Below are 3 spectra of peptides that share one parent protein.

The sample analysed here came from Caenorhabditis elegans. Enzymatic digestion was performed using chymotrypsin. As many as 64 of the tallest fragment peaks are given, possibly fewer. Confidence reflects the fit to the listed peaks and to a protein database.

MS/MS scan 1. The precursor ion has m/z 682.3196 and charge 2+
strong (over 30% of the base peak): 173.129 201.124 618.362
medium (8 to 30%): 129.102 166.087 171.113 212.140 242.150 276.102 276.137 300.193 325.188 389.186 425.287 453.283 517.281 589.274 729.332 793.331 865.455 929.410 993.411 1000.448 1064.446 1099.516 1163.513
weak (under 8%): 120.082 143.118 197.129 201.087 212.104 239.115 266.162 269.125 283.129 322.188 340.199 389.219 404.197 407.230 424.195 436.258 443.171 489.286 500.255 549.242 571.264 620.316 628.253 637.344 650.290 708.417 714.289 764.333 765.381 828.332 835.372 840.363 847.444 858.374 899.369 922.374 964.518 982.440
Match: TVVAAEGM(ox)HTGQF
Match confidence: almost certain
Assignments:
y1: 166.09
y5: 589.27
y7: 793.33
y8: 922.37
y9: 993.41
y10: 1064.45
y11: 1163.51
b2: 201.12
b3: 300.19
y5-H2O: 571.26
y7-CH4SO: 729.33
y8-CH4SO: 858.37
y9-CH4SO: 929.41
y10-CH4SO: 1000.45
y11-CH4SO: 1099.52
a2: 173.13
VAA internal: 242.15
HTGQ internal: 424.20
GM(ox)HT internal: 443.17
imm. F: 120.08

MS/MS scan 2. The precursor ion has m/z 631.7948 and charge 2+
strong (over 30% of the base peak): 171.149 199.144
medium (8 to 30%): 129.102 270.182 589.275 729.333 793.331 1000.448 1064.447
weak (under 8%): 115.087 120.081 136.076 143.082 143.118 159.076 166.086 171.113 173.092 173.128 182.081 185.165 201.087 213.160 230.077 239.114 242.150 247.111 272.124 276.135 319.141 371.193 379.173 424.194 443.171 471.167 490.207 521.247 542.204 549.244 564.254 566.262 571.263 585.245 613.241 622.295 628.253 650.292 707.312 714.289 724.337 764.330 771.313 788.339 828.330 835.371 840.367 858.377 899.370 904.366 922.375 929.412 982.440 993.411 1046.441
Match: VVAAEGM(ox)HTGQF
Match confidence: almost certain
Assignments:
y1: 166.09
y5: 589.28
y7: 793.33
y8: 922.38
y9: 993.41
y10: 1064.45
b2: 199.14
b3: 270.18
y2-H2O: 276.14
y5-H2O: 571.26
y7-CH4SO: 729.33
y8-CH4SO: 858.38
y8-H2O: 904.37
y9-CH4SO: 929.41
y10-CH4SO: 1000.45
y10-H2O: 1046.44
a2: 171.15
AA-CO internal: 115.09
AA internal: 143.08
VA-CO internal: 143.12
TG internal: 159.08
VA internal: 171.11
AE-CO internal: 173.09
AE internal: 201.09
HT internal: 239.11
VAA internal: 242.15
AAE internal: 272.12
VAAE internal: 371.19
HTGQ internal: 424.19
GM(ox)HT internal: 443.17
EGM(ox)H internal: 471.17
imm. F: 120.08

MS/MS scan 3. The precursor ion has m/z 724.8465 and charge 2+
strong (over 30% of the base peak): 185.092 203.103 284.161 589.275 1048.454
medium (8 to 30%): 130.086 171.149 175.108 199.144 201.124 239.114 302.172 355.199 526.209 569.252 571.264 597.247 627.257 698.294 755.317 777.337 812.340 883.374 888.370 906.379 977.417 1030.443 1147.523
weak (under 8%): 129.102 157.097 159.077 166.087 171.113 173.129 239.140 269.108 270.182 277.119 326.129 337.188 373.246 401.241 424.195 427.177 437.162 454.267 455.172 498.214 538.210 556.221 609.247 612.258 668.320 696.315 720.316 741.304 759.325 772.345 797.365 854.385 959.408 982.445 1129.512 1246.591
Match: TTVVAAEGMHTGQF
Match confidence: almost certain
Assignments:
y1: 166.09
y5: 589.28
y6: 720.32
y7: 777.34
y8: 906.38
y9: 977.42
y10: 1048.45
y11: 1147.52
y12: 1246.59
b2: 203.10
b3: 302.17
b4: 401.24
y2-NH3: 277.12
y5-H2O: 571.26
y7-H2O: 759.33
y8-H2O: 888.37
y9-H2O: 959.41
y10-H2O: 1030.44
y11-H2O: 1129.51
b2-H2O: 185.09
b3-H2O: 284.16
b5-H2O: 454.27
a2: 175.11
a4: 373.25
TG internal: 159.08
VA internal: 171.11
VV-CO internal: 171.15
TV-CO internal: 173.13
VV internal: 199.14
TV internal: 201.12
HT internal: 239.11
MH internal: 269.11
VVA internal: 270.18
GMH internal: 326.13
HTGQ internal: 424.20
GMHT internal: 427.18
EGMH internal: 455.17

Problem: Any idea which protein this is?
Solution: Large ribosomal subunit protein uL2 (rpl-8, Q9XVF7).

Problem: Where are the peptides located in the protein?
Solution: TTVVAAEGMHTGQF (74-87), TVVAAEGMHTGQF (75-87), VVAAEGMHTGQF (76-87).

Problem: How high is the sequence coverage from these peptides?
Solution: Together they cover 14 out of 260 residues (5%).